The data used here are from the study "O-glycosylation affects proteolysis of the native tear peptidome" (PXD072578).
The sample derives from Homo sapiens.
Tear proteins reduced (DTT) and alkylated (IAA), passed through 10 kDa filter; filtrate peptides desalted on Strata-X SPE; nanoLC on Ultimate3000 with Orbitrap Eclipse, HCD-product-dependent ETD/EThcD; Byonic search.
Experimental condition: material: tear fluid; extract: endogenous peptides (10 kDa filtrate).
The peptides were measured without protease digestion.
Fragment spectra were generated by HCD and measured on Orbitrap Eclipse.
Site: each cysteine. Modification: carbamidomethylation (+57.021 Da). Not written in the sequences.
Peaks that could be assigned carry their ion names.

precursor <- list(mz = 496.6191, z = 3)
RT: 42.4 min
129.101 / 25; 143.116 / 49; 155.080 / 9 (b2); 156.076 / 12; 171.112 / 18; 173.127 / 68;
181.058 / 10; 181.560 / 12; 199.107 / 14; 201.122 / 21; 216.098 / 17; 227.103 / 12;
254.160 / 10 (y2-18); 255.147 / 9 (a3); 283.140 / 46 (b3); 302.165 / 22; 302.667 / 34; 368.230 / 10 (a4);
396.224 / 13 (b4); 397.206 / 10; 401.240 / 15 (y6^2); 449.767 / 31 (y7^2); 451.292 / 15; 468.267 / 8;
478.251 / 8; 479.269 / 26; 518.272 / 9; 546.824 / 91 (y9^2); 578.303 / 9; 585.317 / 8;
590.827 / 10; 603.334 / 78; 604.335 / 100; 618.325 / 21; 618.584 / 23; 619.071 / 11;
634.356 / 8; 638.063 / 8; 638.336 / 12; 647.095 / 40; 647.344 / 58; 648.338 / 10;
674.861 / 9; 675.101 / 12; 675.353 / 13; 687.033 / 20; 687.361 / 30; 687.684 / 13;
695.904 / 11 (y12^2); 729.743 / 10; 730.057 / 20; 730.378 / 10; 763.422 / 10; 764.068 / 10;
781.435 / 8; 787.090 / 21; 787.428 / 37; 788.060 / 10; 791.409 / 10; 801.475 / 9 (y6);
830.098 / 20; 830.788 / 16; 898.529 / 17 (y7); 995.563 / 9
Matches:
1. PGQLPPPPLYRPR (prob. 0.99)
Chemical formula: C70H110N20O16
Calculated monoisotopic mass: 1486.8409 Da
Share of listed intensity explained: 20%
Bonds covered: 6 of 12